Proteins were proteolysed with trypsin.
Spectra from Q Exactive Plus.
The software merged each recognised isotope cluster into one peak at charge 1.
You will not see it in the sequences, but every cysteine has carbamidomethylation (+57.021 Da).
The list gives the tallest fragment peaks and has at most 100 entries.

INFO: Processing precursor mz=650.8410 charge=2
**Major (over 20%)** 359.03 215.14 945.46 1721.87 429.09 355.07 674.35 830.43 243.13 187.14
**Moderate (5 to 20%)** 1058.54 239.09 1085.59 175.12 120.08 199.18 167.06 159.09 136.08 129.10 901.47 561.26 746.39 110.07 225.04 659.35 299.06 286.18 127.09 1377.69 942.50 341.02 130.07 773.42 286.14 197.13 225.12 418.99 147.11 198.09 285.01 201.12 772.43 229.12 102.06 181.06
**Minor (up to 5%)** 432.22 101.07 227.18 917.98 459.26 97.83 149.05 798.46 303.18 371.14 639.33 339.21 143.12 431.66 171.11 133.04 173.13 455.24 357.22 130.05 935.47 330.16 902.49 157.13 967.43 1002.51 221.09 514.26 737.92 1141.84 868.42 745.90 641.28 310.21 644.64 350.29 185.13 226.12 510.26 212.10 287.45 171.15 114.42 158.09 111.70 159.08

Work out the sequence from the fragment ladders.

Precursor neutral mass is 1299.667 Da (m/z 650.8410, charge state 2+).

Starting from water plus a proton (19.018), the y series reads from the C-terminus:
y1 175.12: +156.10 = R
y ion 303.18: +128.06 = a gap (could be Q, or A + G, in either order)
y ion 432.22: +129.04 = E
y ion 561.26: +129.04 = E
y ion 674.35: +113.09 = L/I
y ion 773.42: +99.07 = V
y ion 830.43: +57.01 = G
y ion 945.46: +115.03 = D
y ion 1058.54: +113.08 = L/I
Last y ion to whole peptide (MH+): 242.13 = a gap (could be E + L/I, or K + N, in either order)

That gives <gap 242.13>LDGVLEE<gap 128.06>R; these steps do not settle the rest. L = Leu or Ile.

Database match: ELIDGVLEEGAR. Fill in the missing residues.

EL weighs 242.127, for the gap of 242.13.
GA weighs 128.059, for the gap of 128.06.
Whole peptide: calculated 1299.667 Da, measured 1299.667.

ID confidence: secure
Interpreted peaks:
ion	m/z
a1	102.06
y1-NH3	158.09
y1	175.12
a2	215.14
b2-H2O	225.12
b2	243.13
int. IDG	286.14
y3	303.18
y4	432.22
y5	561.26
y6	674.35
y7	773.42
y8	830.43
y9	945.46
y10	1058.54